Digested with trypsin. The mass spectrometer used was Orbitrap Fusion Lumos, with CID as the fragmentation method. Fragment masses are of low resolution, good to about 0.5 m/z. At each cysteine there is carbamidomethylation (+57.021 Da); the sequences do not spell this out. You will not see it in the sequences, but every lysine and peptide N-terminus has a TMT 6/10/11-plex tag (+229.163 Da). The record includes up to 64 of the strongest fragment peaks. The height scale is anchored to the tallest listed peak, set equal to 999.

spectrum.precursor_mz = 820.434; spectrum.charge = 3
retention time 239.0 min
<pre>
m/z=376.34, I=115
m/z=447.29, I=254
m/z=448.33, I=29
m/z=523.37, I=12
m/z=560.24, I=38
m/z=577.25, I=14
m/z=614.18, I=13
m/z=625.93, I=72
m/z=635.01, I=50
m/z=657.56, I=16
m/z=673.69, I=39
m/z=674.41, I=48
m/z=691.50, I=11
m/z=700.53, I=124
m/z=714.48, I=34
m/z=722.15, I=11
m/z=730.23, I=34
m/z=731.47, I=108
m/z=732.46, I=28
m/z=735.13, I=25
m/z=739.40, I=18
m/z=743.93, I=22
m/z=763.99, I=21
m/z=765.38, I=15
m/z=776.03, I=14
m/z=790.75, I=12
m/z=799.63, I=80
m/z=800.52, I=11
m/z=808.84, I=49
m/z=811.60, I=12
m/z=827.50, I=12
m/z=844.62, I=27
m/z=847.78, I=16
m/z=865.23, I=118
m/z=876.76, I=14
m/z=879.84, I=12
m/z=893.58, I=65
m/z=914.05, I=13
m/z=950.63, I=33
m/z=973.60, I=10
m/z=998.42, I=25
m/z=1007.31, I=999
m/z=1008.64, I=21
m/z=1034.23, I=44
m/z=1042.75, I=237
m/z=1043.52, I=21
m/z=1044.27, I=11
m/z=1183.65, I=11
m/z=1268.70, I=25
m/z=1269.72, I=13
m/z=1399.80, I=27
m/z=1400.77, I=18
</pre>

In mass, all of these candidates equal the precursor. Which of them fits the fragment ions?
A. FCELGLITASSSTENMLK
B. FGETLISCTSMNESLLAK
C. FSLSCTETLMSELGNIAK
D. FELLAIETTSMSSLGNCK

Final answer: C, FSLSCTETLMSELGNIAK. A count of matched b and y ions gives 1 for A, 4 for B, 11 for C and 3 for D.

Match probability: 0.99
Peak identities:
1007.31: b16^2
447.29: y2
1042.75: b17^2
700.53: b10^2
865.23: b13^2
376.34: y1
731.47: y5
799.63: b12-H2O^2
625.93: b9-H2O^2
893.58: b14^2
635.01: b9^2
674.41: y4
714.48: y5-NH3
950.63: b15^2
448.33: y2 M+1
732.46: y5 M+1
844.62: y6
1399.80: b10
1268.70: b9
735.13: b11-H2O^2
743.93: b11^2
1400.77: b10 M+1
1269.72: b9 M+1